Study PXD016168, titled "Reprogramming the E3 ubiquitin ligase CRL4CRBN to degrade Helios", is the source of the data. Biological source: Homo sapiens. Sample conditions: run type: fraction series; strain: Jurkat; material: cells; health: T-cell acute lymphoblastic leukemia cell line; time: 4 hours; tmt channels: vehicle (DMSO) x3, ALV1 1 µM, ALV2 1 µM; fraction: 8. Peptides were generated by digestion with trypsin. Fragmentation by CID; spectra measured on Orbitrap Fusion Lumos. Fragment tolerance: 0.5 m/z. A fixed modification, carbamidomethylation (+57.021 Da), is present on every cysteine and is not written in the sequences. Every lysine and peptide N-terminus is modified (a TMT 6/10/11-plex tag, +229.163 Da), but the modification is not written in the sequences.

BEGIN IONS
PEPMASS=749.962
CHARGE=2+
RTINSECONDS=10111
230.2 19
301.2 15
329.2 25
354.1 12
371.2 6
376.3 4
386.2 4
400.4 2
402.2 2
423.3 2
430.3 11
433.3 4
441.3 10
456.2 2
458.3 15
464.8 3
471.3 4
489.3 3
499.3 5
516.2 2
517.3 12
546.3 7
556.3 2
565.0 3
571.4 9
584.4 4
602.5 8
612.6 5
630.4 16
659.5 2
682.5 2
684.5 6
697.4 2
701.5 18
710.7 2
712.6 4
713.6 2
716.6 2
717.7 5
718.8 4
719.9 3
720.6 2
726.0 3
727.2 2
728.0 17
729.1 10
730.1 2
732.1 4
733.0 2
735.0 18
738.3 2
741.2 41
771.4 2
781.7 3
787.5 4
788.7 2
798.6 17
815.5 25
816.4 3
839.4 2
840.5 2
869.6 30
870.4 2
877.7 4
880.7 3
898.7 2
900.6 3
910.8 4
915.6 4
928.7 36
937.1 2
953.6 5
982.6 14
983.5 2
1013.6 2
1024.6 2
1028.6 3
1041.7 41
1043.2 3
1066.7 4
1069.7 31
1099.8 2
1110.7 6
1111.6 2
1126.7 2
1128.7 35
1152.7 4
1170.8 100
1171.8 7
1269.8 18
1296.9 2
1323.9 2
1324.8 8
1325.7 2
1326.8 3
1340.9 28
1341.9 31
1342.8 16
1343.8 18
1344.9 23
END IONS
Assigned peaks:
| m/z | ion |
|---|---|
| 301.2 | a(1) |
| 329.2 | b(1) |
| 371.2 | y(3) |
| 430.3 | b(2) |
| 441.3 | y(4)-NH3 |
| 458.3 | y(4) |
| 489.3 | a(3) |
| 499.3 | b(3)-H2O |
| 517.3 | b(3) |
| 571.4 | y(5) |
| 602.5 | a(4) |
| 612.6 | b(4)-H2O |
| 630.4 | b(4) |
| 684.5 | y(6) |
| 701.5 | b(5) |
| 741.2 | p-H2O++ |
| 787.5 | a(6) |
| 798.6 | y(7) |
| 815.5 | b(6) |
| 816.4 | b(6) isotope |
| 869.6 | y(8) |
| 900.6 | a(7) |
| 928.7 | b(7) |
| 982.6 | y(9) |
| 983.5 | y(9) isotope |
| 1024.6 | b(8)-NH3 |
| 1041.7 | b(8) |
| 1069.7 | y(10) |
| 1110.7 | b(9)-H2O |
| 1128.7 | b(9) |
| 1152.7 | y(11)-H2O |
| 1170.8 | y(11) |
| 1171.8 | y(11) isotope |
| 1296.9 | a(11) |
| 1324.8 | b(11) |
| 1325.7 | b(11) isotope |
Candidates:
1) VTSLANLISPVR: 0.99
Modifications: only the fixed ones
Molecular formula: C64[13C]4H120N17[15N]O19
Calculated monoisotopic mass: 1497.9082 Da
Intensity explained: 62%
Backbone bonds with an ion: 10 of 11
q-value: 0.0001
Protein: Neuroepithelial cell-transforming gene 1 protein (NET1, Q7Z628)
Position in protein: 98-109
Taxon: Homo sapiens
Order not fixed by the main ion series: P10-V11